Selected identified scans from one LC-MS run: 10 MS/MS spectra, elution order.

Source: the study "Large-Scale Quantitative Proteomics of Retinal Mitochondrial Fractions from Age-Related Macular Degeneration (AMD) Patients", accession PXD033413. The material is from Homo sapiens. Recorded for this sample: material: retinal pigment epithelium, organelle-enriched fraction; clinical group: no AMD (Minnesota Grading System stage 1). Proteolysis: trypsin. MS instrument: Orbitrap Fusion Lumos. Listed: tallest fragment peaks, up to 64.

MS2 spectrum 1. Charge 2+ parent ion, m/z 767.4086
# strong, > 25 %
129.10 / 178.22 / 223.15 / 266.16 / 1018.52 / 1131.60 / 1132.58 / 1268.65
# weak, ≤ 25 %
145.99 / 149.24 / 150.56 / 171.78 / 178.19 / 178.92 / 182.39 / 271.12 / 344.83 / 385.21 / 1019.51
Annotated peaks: 1018.52 is y9+, 1131.60 is y10+, 1268.65 is y11+, 266.16 is b2+, 385.21 is b3-H2O+
Proposed sequence: HKHIAEVSQEVTR (0.90)

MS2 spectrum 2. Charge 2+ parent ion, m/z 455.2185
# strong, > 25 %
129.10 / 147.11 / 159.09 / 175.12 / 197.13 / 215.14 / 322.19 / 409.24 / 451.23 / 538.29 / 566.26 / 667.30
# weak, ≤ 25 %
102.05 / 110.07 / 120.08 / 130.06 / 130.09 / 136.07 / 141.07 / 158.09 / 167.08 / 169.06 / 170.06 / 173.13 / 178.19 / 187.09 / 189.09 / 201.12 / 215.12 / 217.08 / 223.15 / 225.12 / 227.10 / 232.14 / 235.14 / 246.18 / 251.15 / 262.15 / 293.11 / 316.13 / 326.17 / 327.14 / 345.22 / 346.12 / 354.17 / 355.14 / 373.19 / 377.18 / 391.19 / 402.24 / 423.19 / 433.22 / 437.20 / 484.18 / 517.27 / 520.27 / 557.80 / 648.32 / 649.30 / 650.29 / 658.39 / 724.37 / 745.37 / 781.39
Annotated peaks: 175.12 is y1+, 322.19 is y2+, 451.23 is y3+, 566.26 is y4+, 667.30 is y5+, 158.09 is y1-NH3+, 433.22 is y3-H2O+, 225.12 is b2-H2O+, 326.17 is b3-H2O+, 102.05 is a1+, 215.14 is a2+, 189.09 is int. TD-CO, 217.08 is int. TD, 346.12 is int. TDE, 120.08 is imm F
Proposed sequence: ELTDEFR (0.99)

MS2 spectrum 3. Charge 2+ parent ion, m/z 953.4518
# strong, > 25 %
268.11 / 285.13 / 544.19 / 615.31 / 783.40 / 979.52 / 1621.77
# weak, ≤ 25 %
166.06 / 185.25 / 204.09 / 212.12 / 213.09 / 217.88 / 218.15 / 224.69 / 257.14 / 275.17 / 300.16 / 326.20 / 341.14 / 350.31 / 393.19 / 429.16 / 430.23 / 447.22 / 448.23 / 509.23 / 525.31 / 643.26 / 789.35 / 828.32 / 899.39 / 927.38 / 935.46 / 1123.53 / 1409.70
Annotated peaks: 275.17 is y2+, 447.22 is y4+, 615.31 is y6+, 783.40 is y8+, 979.52 is y10+, 1409.70 is y14+, 1621.77 is y16+, 285.13 is b2+, 828.32 is b7+, 927.38 is b8+, 257.14 is a2+, 899.39 is a8+, 213.09 is int. PD, 341.14 is int. PAGD, 429.16 is int. PDTD, 509.23 is int. PAPAGD, 544.19 is int. PDTDD, 643.26 is int. PDTDDV
Proposed sequence: FHPDTDDVPVPAPAGDQK (0.90)

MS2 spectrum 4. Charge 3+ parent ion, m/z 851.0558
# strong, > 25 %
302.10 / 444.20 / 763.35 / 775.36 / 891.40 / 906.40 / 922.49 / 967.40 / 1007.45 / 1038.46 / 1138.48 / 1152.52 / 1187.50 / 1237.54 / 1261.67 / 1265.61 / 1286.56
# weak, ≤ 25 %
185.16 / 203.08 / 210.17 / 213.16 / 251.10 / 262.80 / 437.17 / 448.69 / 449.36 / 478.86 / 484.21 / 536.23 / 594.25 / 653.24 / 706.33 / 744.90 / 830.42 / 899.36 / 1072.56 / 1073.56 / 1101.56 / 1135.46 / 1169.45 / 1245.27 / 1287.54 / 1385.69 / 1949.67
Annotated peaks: 706.33 is y6+, 763.35 is y7+, 891.40 is y8+, 1038.46 is y9+, 1152.52 is y10+, 1265.61 is y11+, 448.69 is b8++, 967.40 is b9+, 484.21 is b9++, 1187.50 is b11+, 594.25 is b11++, 1286.56 is b12+
Proposed sequence: HTEQSPTDAYGVINFQGGSHSYR (0.90)
Further peaks fit a co-eluting peptide: GEDYVMTMPYAHC(cam)K (2+), giving 302.10 is b3+, 444.20 is y3+, 775.36 is y6+, 906.40 is y7+, 1138.48 is y9+

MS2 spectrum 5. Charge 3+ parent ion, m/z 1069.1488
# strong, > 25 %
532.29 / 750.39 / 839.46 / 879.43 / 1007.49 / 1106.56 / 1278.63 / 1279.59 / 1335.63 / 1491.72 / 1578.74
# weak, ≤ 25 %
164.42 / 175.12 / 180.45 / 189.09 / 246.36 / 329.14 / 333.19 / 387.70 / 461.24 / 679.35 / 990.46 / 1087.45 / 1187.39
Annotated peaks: 175.12 is y1+, 333.19 is y3+, 461.24 is y4+, 532.29 is y5+, 679.35 is y6+, 750.39 is y7+, 879.43 is y8+, 1007.49 is y9+, 1106.56 is y10+, 1335.63 is y13+, 1491.72 is y15+, 1578.74 is y16+, 189.09 is b2+, 1087.45 is b11+, 990.46 is y9-NH3+, 329.14 is b4-H2O+
Proposed sequence: STSAGSTPTHC(cam)PQDSLSGVGGDVQEAFAQGTR (0.90)

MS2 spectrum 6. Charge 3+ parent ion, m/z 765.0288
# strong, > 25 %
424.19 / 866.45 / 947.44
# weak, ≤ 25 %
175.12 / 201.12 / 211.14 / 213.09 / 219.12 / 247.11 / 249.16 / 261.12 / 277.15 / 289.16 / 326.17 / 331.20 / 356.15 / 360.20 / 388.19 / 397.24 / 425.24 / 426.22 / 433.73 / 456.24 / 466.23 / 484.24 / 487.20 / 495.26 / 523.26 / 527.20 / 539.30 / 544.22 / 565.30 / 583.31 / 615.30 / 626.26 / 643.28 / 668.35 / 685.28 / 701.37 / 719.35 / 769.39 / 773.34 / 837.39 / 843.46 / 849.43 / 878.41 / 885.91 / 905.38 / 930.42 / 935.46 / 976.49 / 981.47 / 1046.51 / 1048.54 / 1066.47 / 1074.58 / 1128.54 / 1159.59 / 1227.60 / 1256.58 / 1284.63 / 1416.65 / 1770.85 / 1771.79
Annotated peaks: 175.12 is y1+, 289.16 is y2+, 426.22 is y3+, 539.30 is y4+, 668.35 is y5+, 769.39 is y6+, 866.45 is y7+, 433.73 is y7++, 981.47 is y8+, 1128.54 is y9+, 1227.60 is y10+, 1284.63 is y11+, 837.39 is y15++, 885.91 is y16++, 935.46 is y17++, 277.15 is b2+, 424.19 is b3+, 523.26 is b4+, 878.41 is b8+, 1066.47 is b10+, 849.43 is y7-NH3+, 249.16 is a2+, 495.26 is a4+, 213.09 is int. DP, 219.12 is int. M(ox)V-CO, 247.11 is int. M(ox)V, 261.12 is int. IM(ox), 356.15 is int. PSGN, 360.20 is int. IM(ox)V, 487.20 is int. PSGNM, 544.22 is int. PSGNMG
Proposed sequence: YIM(ox)VPSGNMGVFDPTEIHNR (0.99)
Further peaks fit a co-eluting peptide: ASPDLVPMGEWTAR (2+), giving 484.24 is b5+, 583.31 is b6+, 947.44 is y8+, 1046.51 is y9+, 1159.59 is y10+

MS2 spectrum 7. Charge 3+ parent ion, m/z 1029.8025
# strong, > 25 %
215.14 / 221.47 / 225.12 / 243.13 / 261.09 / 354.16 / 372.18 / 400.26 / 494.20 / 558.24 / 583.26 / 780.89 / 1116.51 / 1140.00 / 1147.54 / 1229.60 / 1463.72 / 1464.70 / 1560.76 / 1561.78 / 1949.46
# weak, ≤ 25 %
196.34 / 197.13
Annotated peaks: 583.26 is y4+, 1116.51 is y9+, 1229.60 is y10+, 1463.72 is y12+, 1560.76 is y13+, 780.89 is y13++, 1147.54 is y20++, 243.13 is b2+, 372.18 is b3+, 225.12 is b2-H2O+, 354.16 is b3-H2O+, 215.14 is a2+, 261.09 is int. EM, 1561.78 is y13+ 13C
Proposed sequence: EIEMYQGAAQYENPPHIYALADNMYR (0.90)

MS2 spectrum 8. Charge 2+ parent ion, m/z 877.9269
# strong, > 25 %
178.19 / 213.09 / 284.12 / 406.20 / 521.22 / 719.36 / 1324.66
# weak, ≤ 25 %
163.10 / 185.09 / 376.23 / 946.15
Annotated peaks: 406.20 is y4+, 521.22 is y5+, 719.36 is y7+, 1324.66 is y12+, 213.09 is b2+, 284.12 is b3+, 185.09 is a2+
Proposed sequence: DPAFTYEVIVVDDGSK (0.90)

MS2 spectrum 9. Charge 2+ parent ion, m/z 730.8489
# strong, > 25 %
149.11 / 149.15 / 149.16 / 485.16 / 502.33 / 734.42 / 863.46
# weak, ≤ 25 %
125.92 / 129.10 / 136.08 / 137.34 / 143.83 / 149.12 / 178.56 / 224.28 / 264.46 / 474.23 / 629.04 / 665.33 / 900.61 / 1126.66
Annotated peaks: 502.33 is y4+, 734.42 is y6+, 863.46 is y7+, 485.16 is b4+
Proposed sequence: (pyro)-QEEDLETMTILR (0.90)

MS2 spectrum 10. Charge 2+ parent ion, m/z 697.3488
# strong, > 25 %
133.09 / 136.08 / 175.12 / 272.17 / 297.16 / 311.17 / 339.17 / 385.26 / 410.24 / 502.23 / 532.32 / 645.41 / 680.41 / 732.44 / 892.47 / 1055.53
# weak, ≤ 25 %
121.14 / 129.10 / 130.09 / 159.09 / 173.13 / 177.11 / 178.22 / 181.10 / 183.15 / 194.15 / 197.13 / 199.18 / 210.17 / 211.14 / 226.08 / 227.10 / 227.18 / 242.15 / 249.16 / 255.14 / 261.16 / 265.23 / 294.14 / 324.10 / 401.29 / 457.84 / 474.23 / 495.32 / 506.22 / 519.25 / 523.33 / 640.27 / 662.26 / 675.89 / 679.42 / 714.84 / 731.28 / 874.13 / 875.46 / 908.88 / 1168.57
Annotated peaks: 175.12 is y1+, 272.17 is y2+, 385.26 is y3+, 532.32 is y4+, 645.41 is y5+, 732.44 is y6+, 892.47 is y7+, 1055.53 is y8+, 226.08 is b2+, 339.17 is b3+, 502.23 is b4+, 662.26 is b5+, 255.14 is y2-NH3+, 731.28 is b6-H2O+, 311.17 is a3+, 474.23 is a4+, 183.15 is int. LP-CO, 211.14 is int. LP, 324.10 is int. YC(cam), 136.08 is imm Y
Proposed sequence: (pyro)-QNIYC(cam)SLFLPR (0.99)